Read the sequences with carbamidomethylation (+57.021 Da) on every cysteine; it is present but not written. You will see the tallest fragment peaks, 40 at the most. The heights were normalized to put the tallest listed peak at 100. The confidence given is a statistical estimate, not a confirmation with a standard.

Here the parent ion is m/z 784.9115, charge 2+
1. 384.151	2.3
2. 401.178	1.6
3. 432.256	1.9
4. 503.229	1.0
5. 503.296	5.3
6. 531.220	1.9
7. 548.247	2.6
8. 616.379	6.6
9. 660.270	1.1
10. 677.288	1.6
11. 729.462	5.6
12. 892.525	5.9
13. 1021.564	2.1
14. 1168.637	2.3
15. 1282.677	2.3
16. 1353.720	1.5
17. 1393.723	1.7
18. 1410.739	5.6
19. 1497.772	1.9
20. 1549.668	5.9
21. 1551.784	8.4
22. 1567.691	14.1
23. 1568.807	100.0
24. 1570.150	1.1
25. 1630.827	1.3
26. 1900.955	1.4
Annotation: 432.256 = y3; 503.296 = y4; 616.379 = y5; 729.462 = y6; 892.525 = y7; 1021.564 = y8; 1168.637 = y9; 1282.677 = y10; 1353.720 = y11; 1410.739 = y12; 1497.772 = y13; 401.178 = b5; 548.247 = b6; 677.288 = b7; 1393.723 = y12-NH3; 384.151 = b5-NH3; 531.220 = b6-NH3; 1568.807 = precursor
ID: ASGANFEYIIAEKR
Probability: 0.99
Modified residues: none | Molecular formula: C70H109N19O22 | Monoisotopic mass: 1567.7995 Da | Error: +5.7 ppm | Explained intensity: 82% | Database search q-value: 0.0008 | Organism: Homo sapiens | Cleavage: one end was not made by the enzyme | Order taken from the database: E12-R14

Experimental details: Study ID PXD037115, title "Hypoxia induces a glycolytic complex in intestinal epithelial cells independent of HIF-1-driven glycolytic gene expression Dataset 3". Species: Homo sapiens. Experimental condition: strain: Caco-2; material: cells. Digestion protease: trypsin. Run on Q Exactive. Where isotope peaks gave a fragment's charge, it was converted to its singly charged m/z.